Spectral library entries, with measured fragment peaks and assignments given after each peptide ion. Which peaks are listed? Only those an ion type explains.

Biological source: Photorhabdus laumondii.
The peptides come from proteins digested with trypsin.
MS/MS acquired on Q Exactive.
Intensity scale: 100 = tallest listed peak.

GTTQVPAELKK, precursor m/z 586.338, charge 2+
84.045 | 4.2 "immonium E-H2O"; 84.082 | 8.2 "immonium K-NH3"; 86.097 | 5.2 "immonium L/I"; 101.072 | 5.5 "immonium Q"; 129.103 | 23.4 "y1-H2O";
130.087 | 7.1 "y1-NH3"; 131.082 | 8.0 "a2"; 141.066 | 2.9 "b2-H2O"; 147.113 | 11.3 "y1"; 159.077 | 12.4 "b2";
200.140 | 4.1 "QV-CO internal"; 212.103 | 10.9 "TQ-H2O internal"; 228.135 | 3.2 "QV internal"; 230.114 | 34.1 "TQ internal"; 242.114 | 14.0 "b3-H2O";
242.186 | 3.4 "LK internal"; 275.208 | 8.5 "y2"; 298.140 | 10.7 "PAE internal"; 329.182 | 5.3 "TQV internal"; 343.217 | 3.6 "y6(2+)";
370.173 | 10.1 "b4-H2O"; 388.183 | 8.9 "b4"; 388.292 | 6.8 "y3"; 411.224 | 13.7 "PAEL internal"; 447.775 | 3.2 "y8-H2O(2+)";
448.269 | 3.8 "y8-NH3(2+)"; 459.257 | 3.1 "a5"; 469.242 | 5.2 "b5-H2O"; 470.225 | 2.9 "b5-NH3"; 487.252 | 5.3 "b5";
498.299 | 5.7 "y9-H2O(2+)"; 507.305 | 4.8 "y9(2+)"; 539.320 | 10.5 "PAELK internal"; 685.425 | 100.0 "y6"; 784.494 | 26.4 "y7";
895.528 | 5.8 "y8-NH3"; 912.551 | 7.5 "y8"; 1013.604 | 5.7 "y9"
Confidence: almost certain, 99%

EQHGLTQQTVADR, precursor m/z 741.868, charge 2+
110.072 | 32.3 "immonium H"; 175.119 | 25.0 "y1"; 195.088 | 8.1 "HG internal"; 240.098 | 5.4 "b2-H2O"; 241.082 | 3.3 "b2-NH3";
258.108 | 5.1 "b2"; 290.143 | 4.0 "y2"; 308.172 | 3.8 "HGL internal"; 344.158 | 1.7 "y3-NH3"; 361.183 | 10.9 "y3";
377.157 | 18.2 "b3-H2O"; 395.168 | 25.6 "b3"; 434.179 | 12.5 "b4-H2O"; 452.189 | 9.6 "b4"; 460.251 | 5.6 "y4";
537.280 | 5.0 "a5"; 547.262 | 8.4 "b5-H2O"; 561.300 | 10.3 "y5"; 565.273 | 10.8 "b5"; 604.313 | 5.9 "y11-H2O(2+)";
604.809 | 6.0 "y11-NH3(2+)"; 613.318 | 100.0 "y11(2+)"; 648.311 | 3.8 "b6-H2O"; 666.320 | 3.1 "b6"; 668.342 | 6.8 "y12-H2O(2+)";
668.837 | 10.2 "y12-NH3(2+)"; 677.347 | 3.7 "y12(2+)"; 689.358 | 10.2 "y6"; 732.863 | 77.3 "p-H2O(2+)"; 733.364 | 77.9 "p-H2O(2+) isotope";
733.855 | 4.7 "p-H2O(2+) 2nd isotope"; 776.364 | 2.5 "b7-H2O"; 794.383 | 2.1 "b7"; 800.398 | 2.2 "y7-NH3"; 817.416 | 14.4 "y7";
904.430 | 2.4 "b8-H2O"; 918.465 | 39.5 "y8"; 922.436 | 2.4 "b8"; 1031.549 | 16.8 "y9"; 1071.548 | 2.0 "y10-NH3";
1088.570 | 63.0 "y10"; 1104.544 | 1.9 "b10-H2O"; 1122.563 | 1.8 "b10"; 1225.630 | 16.2 "y11"; 1290.618 | 1.7 "b12-H2O";
1291.602 | 1.6 "b12-NH3"; 1308.617 | 3.0 "b12"
Confidence: almost certain, 99%

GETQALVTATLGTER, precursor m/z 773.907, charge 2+
159.077 | 6.5 "a2"; 175.119 | 9.8 "y1"; 187.072 | 19.7 "b2"; 200.103 | 5.1 "QA internal"; 212.103 | 6.4 "TQ-H2O internal";
230.114 | 25.7 "TQ internal"; 270.108 | 9.1 "b3-H2O"; 287.135 | 7.3 "y2-NH3"; 288.119 | 9.5 "b3"; 301.151 | 13.1 "TQA internal";
313.187 | 4.8 "QAL internal"; 398.167 | 9.0 "b4-H2O"; 414.237 | 5.1 "TQAL internal"; 462.232 | 18.6 "y4"; 469.205 | 7.8 "b5-H2O";
470.191 | 7.3 "b5-NH3"; 487.215 | 16.5 "b5"; 575.316 | 9.1 "y5"; 582.290 | 8.3 "b6-H2O"; 583.276 | 6.3 "b6-NH3";
600.300 | 11.7 "b6"; 658.354 | 4.6 "y6-H2O"; 676.363 | 23.8 "y6"; 681.358 | 5.4 "b7-H2O"; 699.369 | 4.7 "b7";
747.400 | 30.5 "y7"; 848.447 | 100.0 "y8"; 947.516 | 86.4 "y9"; 1060.600 | 57.9 "y10"; 1131.639 | 37.4 "y11";
1259.693 | 4.8 "y12"
Confidence: almost certain, 99%

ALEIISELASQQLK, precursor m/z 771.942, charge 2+
129.103 | 6.6 "y1-H2O"; 130.087 | 7.0 "y1-NH3"; 147.113 | 12.2 "y1"; 157.134 | 40.9 "a2"; 185.129 | 67.4 "b2";
199.181 | 5.1 "II-CO internal"; 201.123 | 4.5 "IS internal"; 215.139 | 13.1 "LE-CO internal"; 227.176 | 4.3 "II internal"; 243.134 | 20.8 "LE internal";
260.197 | 7.4 "y2"; 286.177 | 3.0 "a3"; 312.153 | 2.6 "ISE-H2O internal"; 314.171 | 100.0 "b3"; 330.167 | 4.0 "ISE internal";
338.209 | 2.6 "LEI-H2O internal"; 344.156 | 4.1 "SQQ internal"; 356.219 | 8.9 "LEI internal"; 370.246 | 4.3 "y3-H2O"; 371.230 | 5.2 "y3-NH3";
388.256 | 9.1 "y3"; 399.261 | 11.9 "a4"; 401.204 | 6.3 "SELA internal"; 409.247 | 2.6 "b4-H2O"; 427.256 | 47.3 "b4";
443.253 | 3.1 "EIIS internal"; 498.301 | 2.8 "y4-H2O"; 499.288 | 3.8 "y4-NH3"; 512.345 | 3.6 "a5"; 516.318 | 7.3 "y4";
540.340 | 7.2 "b5"; 603.347 | 32.1 "y5"; 627.375 | 3.2 "b6"; 674.384 | 33.8 "y6"; 738.402 | 5.1 "b7-H2O";
756.413 | 5.0 "b7"; 787.469 | 24.2 "y7"; 916.511 | 19.6 "y8"; 985.534 | 4.3 "y9-H2O"; 986.523 | 4.7 "y9-NH3";
1003.543 | 89.6 "y9"; 1099.602 | 3.9 "y10-NH3"; 1116.627 | 54.3 "y10"; 1229.712 | 16.9 "y11"; 1358.756 | 6.7 "y12"
Confidence: almost certain, 99%